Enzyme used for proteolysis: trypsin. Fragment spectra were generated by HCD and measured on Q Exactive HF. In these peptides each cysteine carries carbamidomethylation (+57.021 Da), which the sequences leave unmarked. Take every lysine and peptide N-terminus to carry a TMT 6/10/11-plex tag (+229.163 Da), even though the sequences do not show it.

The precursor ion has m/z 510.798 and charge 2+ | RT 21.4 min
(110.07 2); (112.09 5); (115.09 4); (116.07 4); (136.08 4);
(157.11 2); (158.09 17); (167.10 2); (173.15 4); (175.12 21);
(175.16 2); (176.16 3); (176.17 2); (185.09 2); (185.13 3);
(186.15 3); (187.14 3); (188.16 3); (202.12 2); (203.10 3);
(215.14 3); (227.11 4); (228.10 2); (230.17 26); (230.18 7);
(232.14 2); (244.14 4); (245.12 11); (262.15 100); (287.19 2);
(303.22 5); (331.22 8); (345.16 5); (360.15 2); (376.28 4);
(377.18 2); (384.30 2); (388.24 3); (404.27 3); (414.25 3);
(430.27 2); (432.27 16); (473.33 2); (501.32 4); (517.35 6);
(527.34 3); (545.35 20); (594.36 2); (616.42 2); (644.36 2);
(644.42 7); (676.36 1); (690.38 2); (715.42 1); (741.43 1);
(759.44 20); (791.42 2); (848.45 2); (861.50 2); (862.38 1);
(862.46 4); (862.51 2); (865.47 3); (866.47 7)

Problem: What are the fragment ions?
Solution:
- imm R-NH3, 112.09
- y(1)-H2O, 157.11
- y(1)-NH3, 158.09
- y(1), 175.12
- internal TL-CO, 187.14
- internal TL, 215.14
- cleaved tag, 230.17
- y(2)-H2O, 244.14
- y(2)-NH3, 245.12
- y(2), 262.15
- a(1), 303.22
- b(1), 331.22
- y(3)-NH3, 360.15
- y(3), 377.18
- a(2), 404.27
- b(2)-H2O, 414.25
- b(2), 432.27
- a(3), 517.35
- b(3)-H2O, 527.34
- b(3), 545.35
- a(4), 616.42
- b(4), 644.42
- y(6), 690.38
- b(5)-H2O, 741.43
- b(5), 759.44

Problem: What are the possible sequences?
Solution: TTLVDSR
Match probability: 0.99

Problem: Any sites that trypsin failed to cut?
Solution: No.

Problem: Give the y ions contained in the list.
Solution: y1, y2, y3 and y6.

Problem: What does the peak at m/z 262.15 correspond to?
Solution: The peak at m/z 262.15 is the ion y(2), which here means the last 2 residues (SR), charge 1+.

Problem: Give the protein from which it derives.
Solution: Nucleoporin SEH1 (SEH1L, Q96EE3), residues 107 to 113.